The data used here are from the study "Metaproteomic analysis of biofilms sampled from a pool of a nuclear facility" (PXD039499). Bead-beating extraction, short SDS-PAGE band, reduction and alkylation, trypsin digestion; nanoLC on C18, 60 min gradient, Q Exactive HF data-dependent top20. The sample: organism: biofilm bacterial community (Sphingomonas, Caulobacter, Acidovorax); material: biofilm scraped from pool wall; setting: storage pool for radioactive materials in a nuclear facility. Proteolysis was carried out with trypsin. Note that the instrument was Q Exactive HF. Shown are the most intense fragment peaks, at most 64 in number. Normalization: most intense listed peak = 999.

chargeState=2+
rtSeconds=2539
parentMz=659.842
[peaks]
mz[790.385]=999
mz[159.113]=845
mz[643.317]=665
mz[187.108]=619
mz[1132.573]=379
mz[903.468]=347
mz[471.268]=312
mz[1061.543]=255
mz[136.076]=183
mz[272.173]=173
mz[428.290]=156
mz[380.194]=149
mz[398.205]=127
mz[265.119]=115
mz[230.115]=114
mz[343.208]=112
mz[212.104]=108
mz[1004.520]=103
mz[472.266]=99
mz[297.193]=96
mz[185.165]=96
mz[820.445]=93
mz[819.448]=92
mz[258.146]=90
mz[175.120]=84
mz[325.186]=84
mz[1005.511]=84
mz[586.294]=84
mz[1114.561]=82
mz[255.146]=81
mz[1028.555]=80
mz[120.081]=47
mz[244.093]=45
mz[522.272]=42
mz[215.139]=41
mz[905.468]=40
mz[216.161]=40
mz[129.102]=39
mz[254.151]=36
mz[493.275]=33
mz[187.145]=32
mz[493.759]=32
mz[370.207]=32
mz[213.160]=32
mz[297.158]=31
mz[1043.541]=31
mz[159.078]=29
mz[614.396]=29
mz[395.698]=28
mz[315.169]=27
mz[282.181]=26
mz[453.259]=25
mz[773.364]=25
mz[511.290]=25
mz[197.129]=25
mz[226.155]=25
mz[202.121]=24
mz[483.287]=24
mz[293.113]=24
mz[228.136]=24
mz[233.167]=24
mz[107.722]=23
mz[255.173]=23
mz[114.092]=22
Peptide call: SVAGTLFGDQAPR
Certainty: 0.99
Elemental formula: C57H91N17O19
Bonds covered: 11 of 12
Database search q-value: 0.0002
Fragment annotation: 175.120 is y1 | 272.173 is y2 | 343.208 is y3 | 471.268 is y4 | 586.294 is y5 | 643.317 is y6 | 790.385 is y7 | 395.698 is y7++ | 903.468 is y8 | 1004.520 is y9 | 1061.543 is y10 | 1132.573 is y11 | 187.108 is b2 | 258.146 is b3 | 315.169 is b4 | 255.146 is y2-NH3 | 453.259 is y4-H2O | 773.364 is y7-NH3 | 493.759 is y9-H2O++ | 1043.541 is y10-H2O | 522.272 is y10-H2O++ | 1114.561 is y11-H2O | 297.158 is b4-H2O | 398.205 is b5-H2O | 511.290 is b6-H2O | 159.113 is a2 | 159.078 is internal-GT | 187.145 is internal-TL-CO | 197.129 is internal-TL-H2O | 212.104 is internal-AGT-H2O | 215.139 is internal-TL | 228.136 is internal-VAG | 230.115 is internal-AGT | 244.093 is internal-DQ | 120.081 is immonium F